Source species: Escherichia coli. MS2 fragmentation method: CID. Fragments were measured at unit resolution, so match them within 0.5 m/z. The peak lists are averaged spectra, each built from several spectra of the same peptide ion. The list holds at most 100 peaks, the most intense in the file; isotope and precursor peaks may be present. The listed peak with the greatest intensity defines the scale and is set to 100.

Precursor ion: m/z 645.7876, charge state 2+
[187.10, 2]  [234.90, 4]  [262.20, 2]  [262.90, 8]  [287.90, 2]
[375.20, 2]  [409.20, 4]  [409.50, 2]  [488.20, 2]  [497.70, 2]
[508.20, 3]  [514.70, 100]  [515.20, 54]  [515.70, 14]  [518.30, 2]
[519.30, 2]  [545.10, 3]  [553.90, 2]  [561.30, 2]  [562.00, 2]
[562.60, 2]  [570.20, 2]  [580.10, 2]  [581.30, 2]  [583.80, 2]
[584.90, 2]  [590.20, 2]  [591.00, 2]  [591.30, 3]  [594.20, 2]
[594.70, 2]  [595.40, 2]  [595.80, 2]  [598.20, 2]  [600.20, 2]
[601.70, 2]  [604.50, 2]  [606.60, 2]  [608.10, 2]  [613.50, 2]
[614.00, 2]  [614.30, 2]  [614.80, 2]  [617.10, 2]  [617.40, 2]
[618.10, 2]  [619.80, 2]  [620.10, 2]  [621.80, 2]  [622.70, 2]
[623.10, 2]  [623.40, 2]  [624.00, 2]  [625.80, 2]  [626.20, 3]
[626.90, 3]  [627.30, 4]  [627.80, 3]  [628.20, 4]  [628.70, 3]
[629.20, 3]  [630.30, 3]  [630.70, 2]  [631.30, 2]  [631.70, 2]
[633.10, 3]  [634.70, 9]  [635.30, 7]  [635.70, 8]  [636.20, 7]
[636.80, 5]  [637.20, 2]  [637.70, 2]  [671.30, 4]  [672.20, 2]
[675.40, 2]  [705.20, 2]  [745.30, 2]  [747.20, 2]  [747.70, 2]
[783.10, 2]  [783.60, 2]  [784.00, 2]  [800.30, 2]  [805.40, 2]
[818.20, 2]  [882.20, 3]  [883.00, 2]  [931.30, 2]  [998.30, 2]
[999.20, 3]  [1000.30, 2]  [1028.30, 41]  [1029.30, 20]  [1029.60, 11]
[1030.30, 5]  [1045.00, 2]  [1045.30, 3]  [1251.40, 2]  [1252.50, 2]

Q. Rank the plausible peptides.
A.
1. MMPMEYVFSR (confidence 99%)

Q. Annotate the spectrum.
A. {"514.70": "y8^2", "1028.30": "y8", "1029.60": "b8", "262.90": "b2", "671.30": "y5", "409.20": "y3", "234.90": "a2", "508.20": "y4", "882.20": "b7", "620.10": "b5", "800.30": "y6", "672.20": "y5 13C"}